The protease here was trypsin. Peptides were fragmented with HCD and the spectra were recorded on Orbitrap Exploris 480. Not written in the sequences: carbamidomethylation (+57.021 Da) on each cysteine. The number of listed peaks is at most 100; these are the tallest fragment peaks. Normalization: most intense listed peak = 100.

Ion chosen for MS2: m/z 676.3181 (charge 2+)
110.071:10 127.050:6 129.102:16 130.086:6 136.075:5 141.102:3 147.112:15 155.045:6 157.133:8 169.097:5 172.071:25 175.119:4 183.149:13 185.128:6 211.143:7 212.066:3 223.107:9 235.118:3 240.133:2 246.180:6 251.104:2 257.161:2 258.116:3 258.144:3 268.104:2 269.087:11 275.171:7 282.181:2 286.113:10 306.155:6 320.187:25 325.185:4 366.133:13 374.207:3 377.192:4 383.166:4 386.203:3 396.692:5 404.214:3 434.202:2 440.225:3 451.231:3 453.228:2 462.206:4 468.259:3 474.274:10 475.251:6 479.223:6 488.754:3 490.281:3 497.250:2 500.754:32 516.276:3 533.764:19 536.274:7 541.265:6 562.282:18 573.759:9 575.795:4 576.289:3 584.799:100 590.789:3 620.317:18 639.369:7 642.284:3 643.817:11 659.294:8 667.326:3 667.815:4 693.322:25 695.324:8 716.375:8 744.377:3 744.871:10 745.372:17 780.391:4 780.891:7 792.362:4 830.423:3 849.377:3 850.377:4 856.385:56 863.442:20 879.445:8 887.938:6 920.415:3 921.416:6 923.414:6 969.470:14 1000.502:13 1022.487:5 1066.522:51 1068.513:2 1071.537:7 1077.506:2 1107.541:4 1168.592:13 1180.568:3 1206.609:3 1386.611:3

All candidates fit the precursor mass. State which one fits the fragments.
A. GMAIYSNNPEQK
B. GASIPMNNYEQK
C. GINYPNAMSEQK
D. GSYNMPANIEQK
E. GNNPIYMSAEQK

E fits best. Compare the matched b and y ions: 3 for A, 3 for B, 4 for C, 3 for D and 15 for E.

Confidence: very strong
Assigned peaks: {"y1 +K": 147.112, "y2 +Q": 275.171, "y3 +E": 404.214, "y4 +A": 475.251, "y5 +S": 562.282, "y6 +M": 693.322, "y7 +Y": 856.385, "y8 +I": 969.470, "y9 +P": 1066.522, "y9++": 533.764, "y10 +N": 1180.568, "y10++": 590.789, "b2 +GN": 172.071, "b3 +N": 286.113, "b4 +P": 383.166, "y1-H2O": 129.102, "y1-NH3": 130.086, "y2-H2O": 257.161, "y2-NH3": 258.144, "y3-H2O": 386.203, "b2-NH3": 155.045, "b3-H2O": 268.104, "b3-NH3": 269.087, "b5-NH3": 479.223, "b6-NH3": 642.284, "a3": 258.116, "int. NPI": 325.185, "int. PIY": 374.207, "Imm-Y": 136.075}
Another precursor seems to contribute: LAPAHFNQPMVK (2+, m/z 676.86): b2 185.128, y2 246.180, b3 282.181, y4 474.274, y6 716.375, y7 863.442, b8 879.445, y8 1000.502, y9 1071.537, b10 1107.541, y10 1168.592, b11 1206.609